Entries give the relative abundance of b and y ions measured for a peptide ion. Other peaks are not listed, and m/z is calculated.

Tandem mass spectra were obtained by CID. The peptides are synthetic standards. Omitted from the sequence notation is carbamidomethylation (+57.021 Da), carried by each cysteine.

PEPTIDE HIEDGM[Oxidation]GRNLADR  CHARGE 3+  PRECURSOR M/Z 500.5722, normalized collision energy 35
175.119 (139) <y1>
251.150 (389) <b2>
456.703 (28) <b8++>
495.220 (139) <b4>
503.248 (55) <y9++>
560.762 (139) <y10++>
588.310 (28) <y5>
625.283 (999) <y11++>
663.299 (472) <b12++>
681.825 (888) <y12++>

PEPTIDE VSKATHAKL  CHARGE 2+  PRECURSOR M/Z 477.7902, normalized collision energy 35
187.108 (20) <b2>
260.197 (100) <y2>
312.677 (10) <b6++>
315.203 (30) <b3>
331.234 (90) <y3>
348.195 (20) <b7++>
384.740 (410) <y7++>
386.240 (60) <b4>
412.243 (999) <b8++>
428.256 (350) <y8++>
468.293 (410) <y4>
487.287 (20) <b5>
569.341 (150) <y5>
624.346 (140) <b6>
640.378 (260) <y6>
695.383 (200) <b7>
768.473 (80) <y7>
823.478 (10) <b8>
855.505 (30) <y8>

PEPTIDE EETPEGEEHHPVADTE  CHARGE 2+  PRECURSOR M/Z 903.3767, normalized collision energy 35
435.172 (40) <y4>
534.241 (20) <y5>
586.235 (30) <b5>
610.763 (50) <y11++>
631.293 (360) <y6>
636.760 (10) <b11++>
643.257 (20) <b6>
675.284 (20) <y12++>
686.294 (140) <b12++>
721.813 (260) <b13++>
723.810 (999) <y13++>
768.352 (130) <y7>
772.300 (50) <b7>
774.334 (709) <y14++>
779.326 (779) <b14++>
829.850 (320) <b15++>
838.855 (120) <y15++>
1034.454 (140) <y9>
1038.401 (50) <b9>
1163.496 (20) <y10>
1175.460 (230) <b10>
1220.518 (220) <y11>
1349.560 (20) <y12>
1371.581 (120) <b12>
1446.613 (150) <y13>

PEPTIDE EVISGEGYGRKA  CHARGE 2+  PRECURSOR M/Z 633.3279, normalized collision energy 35
218.150 (50) <y2>
229.118 (210) <b2>
326.182 (20) <y6++>
342.202 (80) <b3>
374.251 (30) <y3>
419.214 (60) <y8++>
431.272 (240) <y4>
462.730 (420) <y9++>
486.256 (60) <b5>
519.272 (999) <y10++>
524.757 (30) <b10++>
568.807 (120) <y11++>
588.804 (310) <b11++>
594.336 (150) <y5>
615.298 (450) <b6>
651.357 (569) <y6>
672.320 (20) <b7>
780.400 (150) <y7>
835.383 (140) <b8>
837.421 (450) <y8>
924.453 (759) <y9>
1037.537 (230) <y10>
1048.506 (90) <b10>

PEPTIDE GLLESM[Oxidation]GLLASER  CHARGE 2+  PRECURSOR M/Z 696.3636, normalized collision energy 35
284.197 (80) <b3>
304.162 (110) <y2>
344.703 (20) <y6++>
373.214 (80) <y7++>
391.194 (579) <y3>
413.239 (80) <b4>
446.731 (40) <y8++>
462.231 (719) <y4>
490.247 (60) <y9++>
500.271 (90) <b5>
554.769 (70) <y10++>
575.315 (669) <y5>
611.311 (400) <y11++>
647.307 (180) <b6>
667.853 (559) <y12++>
688.399 (999) <y6>
704.328 (30) <b7>
745.420 (400) <y7>
817.412 (260) <b8>
892.456 (230) <y8>
930.496 (340) <b9>
979.488 (500) <y9>
1001.534 (400) <b10>
1088.566 (60) <b11>
1108.530 (220) <y10>
1217.608 (70) <b12>
1221.614 (20) <y11>

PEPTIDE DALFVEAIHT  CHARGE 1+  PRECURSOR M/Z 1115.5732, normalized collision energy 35
370.208 (20) <y3>
441.246 (60) <y4>
447.224 (70) <b4>
546.292 (60) <b5>
570.288 (60) <y5>
669.357 (40) <y6>
675.335 (100) <b6>
746.372 (709) <b7>
816.425 (60) <y7>
859.456 (440) <b8>
929.509 (30) <y8>
996.515 (999) <b9>
1000.546 (260) <y9>

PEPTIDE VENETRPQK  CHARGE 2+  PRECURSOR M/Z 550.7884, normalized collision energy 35
229.118 (202) <b2>
343.161 (48) <b3>
372.224 (250) <y3>
413.706 (107) <b7++>
436.733 (999) <y7++>
501.254 (642) <y8++>
528.325 (333) <y4>
629.373 (369) <y5>
729.353 (476) <b6>
758.416 (119) <y6>
872.458 (975) <y7>
954.464 (178) <b8>
1001.501 (36) <y8>

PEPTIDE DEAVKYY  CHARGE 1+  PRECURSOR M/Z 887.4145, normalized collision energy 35
316.114 (350) <b3>
345.145 (30) <y2>
415.182 (380) <b4>
473.239 (250) <y3>
543.277 (100) <b5>
572.308 (70) <y4>
643.345 (80) <y5>
706.341 (999) <b6>
772.388 (120) <y6>

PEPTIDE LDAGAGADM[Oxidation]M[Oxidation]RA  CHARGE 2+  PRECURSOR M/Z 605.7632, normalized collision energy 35
229.118 (80) <b2>
246.156 (30) <y2>
300.155 (80) <b3>
357.177 (50) <b4>
392.160 (30) <y7++>
393.191 (50) <y3>
428.214 (280) <b5>
456.189 (120) <y9++>
485.235 (60) <b6>
491.708 (889) <y10++>
540.227 (200) <y4>
549.221 (100) <y11++>
556.273 (150) <b7>
561.239 (589) <b11++>
655.254 (350) <y5>
671.299 (80) <b8>
726.291 (210) <y6>
783.312 (999) <y7>
818.335 (20) <b9>
854.349 (190) <y8>
911.371 (240) <y9>
965.370 (30) <b10>
982.408 (90) <y10>
1097.435 (10) <y11>